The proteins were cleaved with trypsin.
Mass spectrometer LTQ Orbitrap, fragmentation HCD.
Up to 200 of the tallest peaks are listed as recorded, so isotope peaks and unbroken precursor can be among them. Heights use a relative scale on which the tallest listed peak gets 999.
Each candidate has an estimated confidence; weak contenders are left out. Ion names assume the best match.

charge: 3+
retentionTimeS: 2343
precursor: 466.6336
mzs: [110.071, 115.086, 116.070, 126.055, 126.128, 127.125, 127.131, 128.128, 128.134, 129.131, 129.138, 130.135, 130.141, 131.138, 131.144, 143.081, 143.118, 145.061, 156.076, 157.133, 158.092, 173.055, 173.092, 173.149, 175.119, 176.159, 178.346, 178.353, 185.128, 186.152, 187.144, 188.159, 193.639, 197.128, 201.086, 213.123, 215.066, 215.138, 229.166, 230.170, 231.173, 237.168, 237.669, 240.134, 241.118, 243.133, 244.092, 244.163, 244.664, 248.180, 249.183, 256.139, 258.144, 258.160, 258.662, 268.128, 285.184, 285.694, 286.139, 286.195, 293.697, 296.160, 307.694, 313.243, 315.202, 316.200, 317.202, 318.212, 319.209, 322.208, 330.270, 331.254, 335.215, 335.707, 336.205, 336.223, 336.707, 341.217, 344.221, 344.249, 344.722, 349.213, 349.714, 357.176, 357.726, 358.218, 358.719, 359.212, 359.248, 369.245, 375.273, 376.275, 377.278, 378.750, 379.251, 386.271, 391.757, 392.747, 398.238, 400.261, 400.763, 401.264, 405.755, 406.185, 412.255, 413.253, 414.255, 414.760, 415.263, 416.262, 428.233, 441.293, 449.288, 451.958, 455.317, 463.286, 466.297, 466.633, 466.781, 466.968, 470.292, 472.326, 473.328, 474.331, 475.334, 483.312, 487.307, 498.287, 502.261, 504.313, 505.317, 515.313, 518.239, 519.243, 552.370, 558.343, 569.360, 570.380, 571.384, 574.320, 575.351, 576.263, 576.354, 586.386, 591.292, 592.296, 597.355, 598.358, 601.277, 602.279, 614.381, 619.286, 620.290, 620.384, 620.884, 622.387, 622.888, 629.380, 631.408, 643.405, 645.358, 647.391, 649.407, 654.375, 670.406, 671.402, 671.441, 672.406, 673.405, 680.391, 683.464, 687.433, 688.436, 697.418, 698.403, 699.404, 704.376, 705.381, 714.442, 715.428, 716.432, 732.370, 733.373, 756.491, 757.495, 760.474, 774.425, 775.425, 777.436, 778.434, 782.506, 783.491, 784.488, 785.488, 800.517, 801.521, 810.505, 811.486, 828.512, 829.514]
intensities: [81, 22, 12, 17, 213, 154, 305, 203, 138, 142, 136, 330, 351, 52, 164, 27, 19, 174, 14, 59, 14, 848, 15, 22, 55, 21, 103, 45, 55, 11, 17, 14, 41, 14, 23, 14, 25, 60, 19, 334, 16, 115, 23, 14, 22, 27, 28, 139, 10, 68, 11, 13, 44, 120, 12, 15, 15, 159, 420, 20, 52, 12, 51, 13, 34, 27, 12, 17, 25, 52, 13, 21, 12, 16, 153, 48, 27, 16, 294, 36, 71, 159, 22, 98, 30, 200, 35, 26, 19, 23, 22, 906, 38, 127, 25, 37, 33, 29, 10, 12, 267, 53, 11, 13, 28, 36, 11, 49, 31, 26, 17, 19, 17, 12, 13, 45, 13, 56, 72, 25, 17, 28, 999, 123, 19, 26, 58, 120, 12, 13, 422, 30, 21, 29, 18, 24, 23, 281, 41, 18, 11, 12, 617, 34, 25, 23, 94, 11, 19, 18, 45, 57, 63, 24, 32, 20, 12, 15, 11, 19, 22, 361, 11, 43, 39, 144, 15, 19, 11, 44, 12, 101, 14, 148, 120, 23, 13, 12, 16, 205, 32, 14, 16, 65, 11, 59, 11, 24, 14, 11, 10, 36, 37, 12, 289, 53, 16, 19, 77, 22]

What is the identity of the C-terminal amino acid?
Residue: lysine (K).

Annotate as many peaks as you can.
y1 +K(+229.16) at 376.28, y2 +P at 473.33, y2(2+) at 237.17, y3 +P at 570.38, y3(2+) at 285.69, y4 +I at 683.46, b1 +(+229.16)-R at 386.27, b1(2+) at 193.64, b2 +E at 515.31, b2(2+) at 258.16, b3 +V at 614.38, b3(2+) at 307.69, b4 +T at 715.43, b4(2+) at 358.22, b5 +I at 828.51, b5(2+) at 414.76, b6(2+) +P at 463.29, y1-NH3 at 359.25, y2-H2O at 455.32, y3-H2O at 552.37, b2-NH3 at 498.29, b3-NH3 at 597.36, b4-H2O at 697.42, b4-NH3 at 698.40, b4-H2O(2+) at 349.21, b5-H2O at 810.51, b5-NH3 at 811.49, b5-H2O(2+) at 405.76, a3 at 586.39, a4 at 687.43, a5 at 800.52, p(3+) at 466.63, cleaved tag at 230.17, reporter ion at 126.13, reporter ion at 127.13, reporter ion at 127.13, reporter ion at 128.13, reporter ion at 128.13, reporter ion at 129.13, reporter ion at 129.14, reporter ion at 130.14, reporter ion at 130.14, reporter ion at 131.14, reporter ion at 131.14, cleaved tag 13C at 231.17, y2(2+) 13C at 237.67, b2(2+) 13C at 258.66, y3(2+) 13C at 286.20, b4-H2O(2+) 13C at 349.71, b4(2+) 13C at 358.72, y1 13C at 377.28, b5(2+) 13C at 415.26, p(3+) 13C at 466.97, y2 13C at 474.33, y2 13C2 at 475.33, y3 13C at 571.38, b3-NH3 13C at 598.36, a4 13C at 688.44, b4-NH3 13C at 699.40, b4 13C at 716.43, a5 13C at 801.52, b5 13C at 829.51

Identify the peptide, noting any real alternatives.
(+229.16)-REVTIPPK(+229.16) (prob. 99%)